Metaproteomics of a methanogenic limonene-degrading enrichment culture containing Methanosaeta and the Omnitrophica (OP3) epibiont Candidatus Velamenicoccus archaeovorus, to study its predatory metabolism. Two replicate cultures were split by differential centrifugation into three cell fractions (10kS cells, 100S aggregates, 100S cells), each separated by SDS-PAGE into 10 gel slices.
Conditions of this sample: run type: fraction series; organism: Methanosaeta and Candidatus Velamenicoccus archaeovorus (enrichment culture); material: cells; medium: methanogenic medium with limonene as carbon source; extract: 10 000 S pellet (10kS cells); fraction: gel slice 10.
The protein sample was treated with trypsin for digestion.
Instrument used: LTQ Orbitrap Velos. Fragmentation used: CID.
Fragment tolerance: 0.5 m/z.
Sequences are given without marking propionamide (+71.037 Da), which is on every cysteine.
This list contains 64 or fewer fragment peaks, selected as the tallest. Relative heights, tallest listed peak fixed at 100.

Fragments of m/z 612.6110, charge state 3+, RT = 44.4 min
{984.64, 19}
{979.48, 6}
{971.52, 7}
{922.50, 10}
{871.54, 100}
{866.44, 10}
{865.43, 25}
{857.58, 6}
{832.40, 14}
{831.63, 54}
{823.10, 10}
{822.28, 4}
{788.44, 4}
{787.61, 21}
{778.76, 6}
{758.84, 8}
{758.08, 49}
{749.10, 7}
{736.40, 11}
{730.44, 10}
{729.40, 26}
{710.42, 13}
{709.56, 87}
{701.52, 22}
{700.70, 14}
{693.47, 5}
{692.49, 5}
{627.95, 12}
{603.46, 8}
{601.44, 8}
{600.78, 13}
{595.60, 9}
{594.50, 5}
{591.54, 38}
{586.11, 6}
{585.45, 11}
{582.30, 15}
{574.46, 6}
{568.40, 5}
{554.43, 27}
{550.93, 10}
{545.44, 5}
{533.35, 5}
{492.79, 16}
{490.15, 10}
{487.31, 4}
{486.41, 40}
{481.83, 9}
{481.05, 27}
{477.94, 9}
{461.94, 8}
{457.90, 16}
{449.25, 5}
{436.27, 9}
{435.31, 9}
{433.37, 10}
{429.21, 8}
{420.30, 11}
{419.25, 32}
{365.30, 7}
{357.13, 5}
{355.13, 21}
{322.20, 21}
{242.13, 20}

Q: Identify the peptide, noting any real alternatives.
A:
1. DFRPGYEGGQM[Oxidation]M[Oxidation]LFR (confidence 99%)

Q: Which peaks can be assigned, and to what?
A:
m/z 322.20: y2 +FR
m/z 435.31: y3 +L
m/z 582.30: y4 +M[Oxidation]
m/z 729.40: y5 +M[Oxidation]
m/z 365.30: y5^2
m/z 857.58: y6 +Q
m/z 429.21: y6^2
m/z 457.90: y7^2 +G
m/z 971.52: y8 +G
m/z 486.41: y8^2
m/z 550.93: y9^2 +E
m/z 709.56: y12^2 +PGY
m/z 787.61: y13^2 +R
m/z 419.25: b3 +DFR
m/z 736.40: b6 +PGY
m/z 865.43: b7 +E
m/z 433.37: b7^2
m/z 922.50: b8 +G
m/z 461.94: b8^2
m/z 979.48: b9 +G
m/z 490.15: b9^2
m/z 554.43: b10^2 +Q
m/z 627.95: b11^2 +M[Oxidation]
m/z 701.52: b12^2 +M[Oxidation]
m/z 758.08: b13^2 +L
m/z 831.63: b14^2 +F
m/z 692.49: b12-18^2
m/z 420.30: b3 isotope
m/z 730.44: y5 isotope
m/z 866.44: b7 isotope